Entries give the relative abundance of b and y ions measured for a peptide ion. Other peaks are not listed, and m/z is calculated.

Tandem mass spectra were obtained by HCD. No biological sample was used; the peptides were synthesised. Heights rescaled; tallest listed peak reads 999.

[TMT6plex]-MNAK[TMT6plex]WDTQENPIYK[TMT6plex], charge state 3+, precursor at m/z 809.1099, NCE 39
    361.211[150] b1+
    376.276[569] y1+
    452.278[180] b4++
    475.254[130] b2+
    539.339[769] y2+
    545.318[90] b5++
    546.291[90] b3+
    602.831[999] b6++
    652.423[170] y3+
    653.355[110] b7++
    717.384[280] b8++
    749.476[639] y4+
    781.906[280] b9++
    838.927[480] b10++
    863.519[180] y5+
    887.453[50] b11++
    903.549[60] b4+
    992.561[30] y6+
    1204.655[50] b6+
    1221.668[30] y8+

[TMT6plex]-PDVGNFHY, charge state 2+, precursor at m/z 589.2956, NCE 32
    182.081[20] y1+
    319.140[300] y2+
    442.250[200] b2+
    466.208[20] y3+
    498.759[120] b7++
    541.318[90] b3+
    598.340[100] b4+
    637.273[10] y5+
    712.383[759] b5+
    736.341[40] y6+
    859.451[999] b6+
    996.510[10] b7+

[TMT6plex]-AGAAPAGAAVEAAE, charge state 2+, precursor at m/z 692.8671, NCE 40
    148.060[232] y1+
    219.098[143] y2+
    290.135[18] y3+
    301.207[36] b1+
    358.229[54] b2+
    429.266[285] b3+
    500.303[999] b4+
    597.356[18] b5+
    668.393[161] b6+
    725.414[892] b7+
    796.451[535] b8+
    867.489[660] b9+
    966.557[54] b10+
    1095.600[18] b11+

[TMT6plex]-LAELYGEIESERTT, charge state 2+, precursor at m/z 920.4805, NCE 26
    221.113[70] y2+
    343.254[959] b1+
    377.214[509] y3+
    414.291[539] b2+
    543.334[859] b3+
    593.289[749] y5+
    656.418[629] b4+
    722.332[170] y6+
    810.428[999] b12++
    819.481[639] b5+
    835.416[519] y7+
    860.951[969] b13++
    876.503[170] b6+
    964.458[100] y8+
    1005.545[480] b7+
    1021.480[509] y9+
    1118.630[180] b8+
    1184.543[330] y10+
    1297.627[300] y11+
    1426.670[90] y12+
    1463.747[110] b11+
    1497.707[260] y13+

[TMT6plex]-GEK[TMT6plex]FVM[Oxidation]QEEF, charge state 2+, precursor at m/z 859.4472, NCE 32
    166.086[135] y1+
    287.192[68] b1+
    295.129[34] y2+
    416.234[220] b2+
    424.171[34] y3+
    510.318[999] b5++
    552.230[34] y4+
    583.836[322] b6++
    647.865[423] b7++
    699.265[34] y5+
    712.386[863] b8++
    773.492[220] b3+
    776.908[982] b9++
    920.561[356] b4+
    1019.629[491] b5+
    1166.664[85] b6+
    1294.723[34] b7+
    1302.660[51] y8+